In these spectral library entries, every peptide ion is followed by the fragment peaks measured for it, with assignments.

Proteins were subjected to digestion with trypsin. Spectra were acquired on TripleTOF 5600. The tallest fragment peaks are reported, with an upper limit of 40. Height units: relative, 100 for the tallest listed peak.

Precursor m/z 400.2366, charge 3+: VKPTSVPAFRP
587.331 (100.0) y5+
490.277 (54.7) y4+
287.148 (16.7)
419.240 (16.7) y3+
513.306 (15.7) b5+
268.129 (13.3)
120.080 (12.2) immonium F
141.104 (11.4)
129.101 (11.0)
442.230 (11.0)
612.376 (10.6) b6+
541.302 (9.1) y10-H2O++
455.240 (8.8)
393.227 (8.5)
199.108 (8.0) int(PT)
250.117 (7.6)
255.146 (7.6) y2-NH3+
265.193 (7.3)
286.135 (7.2)
181.096 (6.8) int(PT-H2O)
115.086 (6.5)
367.198 (6.5)
584.375 (6.5) a6+
191.118 (6.1)
424.217 (5.7)
385.209 (5.3) int(PTSV)
496.283 (5.2) b5-NH3+
375.213 (4.9) int(AFR)
112.089 (4.9) immonium R-NH3
169.093 (4.9)
495.287 (4.9) b5-H2O+
171.113 (4.6) int(PT-CO)
570.303 (4.6) y5-NH3+
588.349 (4.6)
262.153 (4.0)
316.171 (3.9)
430.241 (3.9)
272.171 (3.8) y2+
270.151 (3.7)
116.071 (3.4) y1+
How sure: confident, 99%